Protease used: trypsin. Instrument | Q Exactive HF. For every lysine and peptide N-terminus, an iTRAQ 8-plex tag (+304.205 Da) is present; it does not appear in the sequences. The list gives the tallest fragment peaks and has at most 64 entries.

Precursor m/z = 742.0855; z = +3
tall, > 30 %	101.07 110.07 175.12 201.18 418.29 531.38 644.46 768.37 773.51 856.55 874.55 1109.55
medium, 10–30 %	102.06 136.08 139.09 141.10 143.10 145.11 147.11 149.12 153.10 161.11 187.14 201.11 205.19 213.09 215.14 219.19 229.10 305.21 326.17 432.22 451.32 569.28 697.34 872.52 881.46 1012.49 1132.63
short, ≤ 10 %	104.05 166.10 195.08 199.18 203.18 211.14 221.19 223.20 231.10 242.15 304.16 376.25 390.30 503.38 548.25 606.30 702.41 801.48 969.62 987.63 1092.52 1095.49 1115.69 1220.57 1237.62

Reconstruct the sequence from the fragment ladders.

The 3+ precursor ion, m/z 742.0855, has neutral mass 2223.235 Da.

Take water plus a proton (19.018) as the start and read the y series from the C-terminus:
y1 175.12: +156.10 = R
y2 304.16: +129.04 = E
y3 432.22: +128.06 = Q
y4 569.28: +137.06 = H
y5 697.34: +128.06 = Q
y6 768.37: +71.03 = A
y7 881.46: +113.09 = L/I
y8 1012.49: +131.03 = M
y9 1109.55: +97.06 = P
y10 1237.62: +128.07 = Q
From the last y ion to the whole peptide (MH+): 986.62 = a gap that this step does not resolve

Stepping through the b ions from the N-terminus, beginning from a proton (1.007):
b1 418.29: +417.28 = L/I with the terminal +304.21
b2 531.38: +113.09 = L/I
b3 644.46: +113.08 = L/I
b4 773.51: +129.05 = E
b5 874.55: +101.04 = T
b6 987.63: +113.08 = L/I
b7 1115.69: +128.06 = Q

For the matched peptide, ILIETLQPMIAQHQER, the calculated mass is 2223.235 Da. The masses do not tell L from I, so that choice is not read from the ladders.

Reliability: 99%
Marked peaks: {"imm. Q": 101.07, "imm. E": 102.06, "imm. M": 104.05, "imm. H": 110.07, "y1": 175.12, "int(TL-CO)": 187.14, "int(PM-CO)": 201.11, "int(ET-H2O)": 213.09, "int(TL)": 215.14, "int(PM)": 229.10, "int(ET)": 231.10, "int(LQ)": 242.15, "y2": 304.16, "whole tag": 305.21, "a1": 390.30, "b1": 418.29, "y3": 432.22, "a2": 503.38, "b2": 531.38, "y4": 569.28, "b3": 644.46, "y5": 697.34, "y6": 768.37, "b4": 773.51, "b5-H2O": 856.55, "b5": 874.55, "y7": 881.46, "b6-H2O": 969.62, "b6": 987.63, "y8": 1012.49, "y9-NH3": 1092.52, "y9": 1109.55, "b7": 1115.69, "y10-NH3": 1220.57, "y10": 1237.62}